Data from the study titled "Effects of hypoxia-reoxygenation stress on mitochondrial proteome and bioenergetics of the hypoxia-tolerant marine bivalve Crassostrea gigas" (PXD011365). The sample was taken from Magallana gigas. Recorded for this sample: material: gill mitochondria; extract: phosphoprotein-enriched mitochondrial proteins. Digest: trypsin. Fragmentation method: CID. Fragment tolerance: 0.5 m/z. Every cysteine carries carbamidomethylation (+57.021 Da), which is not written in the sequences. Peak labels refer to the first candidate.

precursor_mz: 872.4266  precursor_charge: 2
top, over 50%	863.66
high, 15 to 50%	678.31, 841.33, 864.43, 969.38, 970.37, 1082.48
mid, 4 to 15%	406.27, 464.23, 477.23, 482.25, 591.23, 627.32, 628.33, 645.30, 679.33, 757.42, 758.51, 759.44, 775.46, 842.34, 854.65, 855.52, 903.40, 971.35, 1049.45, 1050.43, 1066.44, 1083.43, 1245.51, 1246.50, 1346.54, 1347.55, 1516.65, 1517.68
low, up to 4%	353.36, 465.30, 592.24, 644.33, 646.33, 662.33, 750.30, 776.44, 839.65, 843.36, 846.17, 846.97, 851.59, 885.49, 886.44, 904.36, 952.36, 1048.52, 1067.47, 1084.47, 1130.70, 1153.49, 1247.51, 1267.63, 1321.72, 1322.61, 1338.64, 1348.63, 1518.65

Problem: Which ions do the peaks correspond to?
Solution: 406.27 y3 | 477.23 y4 | 482.25 b5-NH3 | 591.23 y5 | 592.24 y5 iso1 | 644.33 b6-H2O | 645.30 b6-NH3 | 646.33 b6-NH3 iso1 | 662.33 b6 | 678.31 y6 | 679.33 y6 iso1 | 757.42 b7-H2O | 758.51 b7-NH3 or y13++ | 775.46 b7 | 776.44 b7 iso1 | 841.33 y7 | 842.34 y7 iso1 | 863.66 precursor-H2O++ | 885.49 b8-H2O | 903.40 b8 | 904.36 b8 iso1 | 952.36 y8-NH3 | 969.38 y8 | 970.37 y8 iso1 | 1048.52 b9-H2O | 1049.45 b9-NH3 | 1050.43 b9-NH3 iso1 | 1066.44 b9 | 1067.47 b9 iso1 | 1082.48 y9 | 1083.43 y9 iso1 | 1153.49 b10 | 1245.51 y10 | 1246.50 y10 iso1 | 1267.63 b11 | 1321.72 b12-NH3 | 1322.61 b12-NH3 iso1 | 1338.64 b12 | 1346.54 y11 | 1347.55 y11 iso1 | 1516.65 y13 | 1517.68 y13 iso1

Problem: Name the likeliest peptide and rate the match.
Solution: QVGLTYIQYSNACAR (99%)

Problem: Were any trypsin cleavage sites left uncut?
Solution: Missed sites: 0.

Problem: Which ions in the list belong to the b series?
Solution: b6, b7, b8, b9, b10, b11 and b12.